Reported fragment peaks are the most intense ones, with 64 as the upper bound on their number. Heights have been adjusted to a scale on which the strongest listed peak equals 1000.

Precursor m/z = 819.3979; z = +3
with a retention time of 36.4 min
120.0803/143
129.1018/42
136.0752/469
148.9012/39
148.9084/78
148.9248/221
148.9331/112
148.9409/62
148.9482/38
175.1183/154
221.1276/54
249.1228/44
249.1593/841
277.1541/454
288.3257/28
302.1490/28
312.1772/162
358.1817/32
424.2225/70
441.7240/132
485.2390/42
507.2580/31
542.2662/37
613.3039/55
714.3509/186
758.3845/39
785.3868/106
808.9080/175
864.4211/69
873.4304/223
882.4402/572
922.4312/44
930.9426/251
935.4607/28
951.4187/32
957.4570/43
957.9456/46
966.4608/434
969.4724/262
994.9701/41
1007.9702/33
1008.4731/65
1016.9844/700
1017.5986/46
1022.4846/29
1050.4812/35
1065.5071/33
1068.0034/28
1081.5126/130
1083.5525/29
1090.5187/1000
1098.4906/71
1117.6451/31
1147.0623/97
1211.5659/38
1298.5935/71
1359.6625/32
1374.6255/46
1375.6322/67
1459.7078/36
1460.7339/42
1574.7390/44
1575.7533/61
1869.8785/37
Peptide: YLFTADETRYNISPATATEHR
Chance of being right: 0.99
Modifications: none
Formula: C108H162N30O36
Calculated monoisotopic mass: 2455.1768 Da
Precursor mass error: -2.0 ppm
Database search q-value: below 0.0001
Precursor neutral mass: 2455.172 Da
Order not fixed by the main ion series: Y10-N11, T18-E19
Interpreted peaks: 1090.52 (y19(2+)), 249.16 (a2), 1016.98 (y18(2+)), 882.44 (y8), 136.08 (immonium Y), 277.15 (b2), 966.46 (y17(2+)), 969.47 (y9), 930.94 (y16(2+)), 873.43 (y15(2+)), 714.35 (y6), 808.91 (y14(2+)), 312.18 (y2), 175.12 (y1), 120.08 (immonium F), 441.72 (y8(2+)), 1081.51 (y19-18(2+)), 785.39 (y7), 1147.06 (y20(2+)), 424.22 (b3), 1375.63 (b11 M+1), 1008.47 (y18-18(2+) M+1), 1575.75 (b13 M+1), 613.30 (y5), 221.13 (FT-28 internal), 1374.63 (b11), 957.95 (y17-17(2+)), 1574.74 (b13), 249.12 (FT internal), 957.46 (y17-18(2+)), 485.24 (y9(2+)), 758.38 (y13(2+)), 542.27 (y4), 1007.97 (y18-18(2+)), 1359.66 (y12), 507.26 (b4-18)

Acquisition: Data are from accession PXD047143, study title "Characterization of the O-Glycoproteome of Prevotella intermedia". Species of origin: Prevotella intermedia ATCC 25611 = DSM 20706. Experimental condition: strain: ATCC 25611. The peptides come from proteins digested with trypsin. The measurements were made on Orbitrap Fusion Lumos.